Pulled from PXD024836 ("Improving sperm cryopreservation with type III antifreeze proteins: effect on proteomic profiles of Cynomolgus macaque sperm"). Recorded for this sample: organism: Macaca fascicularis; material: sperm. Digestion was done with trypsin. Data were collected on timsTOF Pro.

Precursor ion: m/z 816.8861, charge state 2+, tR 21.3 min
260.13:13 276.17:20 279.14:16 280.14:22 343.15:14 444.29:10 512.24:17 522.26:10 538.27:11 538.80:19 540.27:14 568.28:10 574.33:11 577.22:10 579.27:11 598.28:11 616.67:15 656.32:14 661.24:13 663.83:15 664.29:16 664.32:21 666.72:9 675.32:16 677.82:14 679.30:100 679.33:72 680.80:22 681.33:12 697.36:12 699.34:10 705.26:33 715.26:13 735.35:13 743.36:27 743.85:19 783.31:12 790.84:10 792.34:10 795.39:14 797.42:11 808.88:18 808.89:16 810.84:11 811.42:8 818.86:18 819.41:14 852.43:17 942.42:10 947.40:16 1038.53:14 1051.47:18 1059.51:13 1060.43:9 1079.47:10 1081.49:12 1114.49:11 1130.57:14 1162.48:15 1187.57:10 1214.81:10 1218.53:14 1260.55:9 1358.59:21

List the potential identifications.
FKPVTNQIEC(cam)HPY
Conf.: 0.99

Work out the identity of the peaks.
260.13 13 ?
276.17 20 b(2)
279.14 16 y(2)
280.14 22 ?
343.15 14 ?
444.29 10 ?
512.24 17 ?
522.26 10 ?
538.27 11 ?
538.80 19 ?
540.27 14 ?
568.28 10 ?
574.33 11 ?
577.22 10 ?
579.27 11 ?
598.28 11 ?
616.67 15 ?
656.32 14 ?
661.24 13 ?
663.83 15 ?
664.29 16 ?
664.32 21 ?
666.72 9 ?
675.32 16 ?
677.82 14 b(11)^2+
679.30 100 y(11)^2+
679.33 72 ?
680.80 22 ?
681.33 12 ?
697.36 12 ?
699.34 10 ?
705.26 33 y(5)
715.26 13 ?
735.35 13 ?
743.36 27 y(12)^2+
743.85 19 ?
783.31 12 ?
790.84 10 ?
792.34 10 ?
795.39 14 ?
797.42 11 b(7)-H2O
808.88 18 ?
808.89 16 ?
810.84 11 ?
811.42 8 ?
818.86 18 ?
819.41 14 ?
852.43 17 ?
942.42 10 ?
947.40 16 ?
1038.53 14 ?
1051.47 18 ?
1059.51 13 ?
1060.43 9 y(8)
1079.47 10 ?
1081.49 12 ?
1114.49 11 ?
1130.57 14 ?
1162.48 15 ?
1187.57 10 ?
1214.81 10 ?
1218.53 14 ?
1260.55 9 y(10)
1358.59 21 ?

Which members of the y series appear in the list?
y2, y5, y8, y10, y11 and y12.

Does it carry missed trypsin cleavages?
No missed cleavages.

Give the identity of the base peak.
At m/z 679.30 the ion is y(11)^2+, which denotes the last 11 residues (PVTNQIECHPY), charge 2+.